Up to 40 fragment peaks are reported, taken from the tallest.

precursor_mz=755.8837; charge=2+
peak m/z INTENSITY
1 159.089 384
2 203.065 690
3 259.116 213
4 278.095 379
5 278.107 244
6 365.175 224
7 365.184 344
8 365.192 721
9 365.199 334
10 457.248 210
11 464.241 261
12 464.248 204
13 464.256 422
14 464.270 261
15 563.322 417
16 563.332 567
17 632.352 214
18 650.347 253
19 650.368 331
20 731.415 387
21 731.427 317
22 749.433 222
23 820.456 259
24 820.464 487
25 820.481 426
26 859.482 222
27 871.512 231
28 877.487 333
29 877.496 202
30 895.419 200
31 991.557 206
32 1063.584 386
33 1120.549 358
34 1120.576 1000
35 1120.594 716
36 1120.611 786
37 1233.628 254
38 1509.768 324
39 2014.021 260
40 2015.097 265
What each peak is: 159.089 [W immonium]; 278.095 [y3]; 365.192 [b3]; 464.256 [b4]; 563.332 [b5]; 632.352 [b6-18]; 650.368 [b6]; 731.415 [b7-18]; 749.433 [b7]; 820.464 [b8]; 859.482 [b9-18]; 877.487 [b9]; 1063.584 [b10]; 1120.594 [b11]
Peptide candidates:
#1 INHVVSVAGWGISDG	99%
Calculated mass: 1509.7576 Da
Precursor error: -3.1 ppm
Bonds covered: 10 of 14
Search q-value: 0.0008
Source protein: Cathepsin Z (CTSZ, Q9UBR2)
Position in protein: 239-253
Protein's organism: Homo sapiens
Stretches of unproven order: I1-H3, S13-G15

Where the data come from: Source species: Homo sapiens. Experimental condition: run type: fraction series; strain: IHW09052; material: HLA-homozygous B lymphoblastoid cells; medium: RPMI with 15% fetal bovine serum and sodium pyruvate; extract: HLA-DQ-bound peptides (SPVL3 antibody affinity eluate); fraction: RP-HPLC fraction 22. No digest: the peptides were measured without adding a protease. Mass spectrometer used: TripleTOF 5600.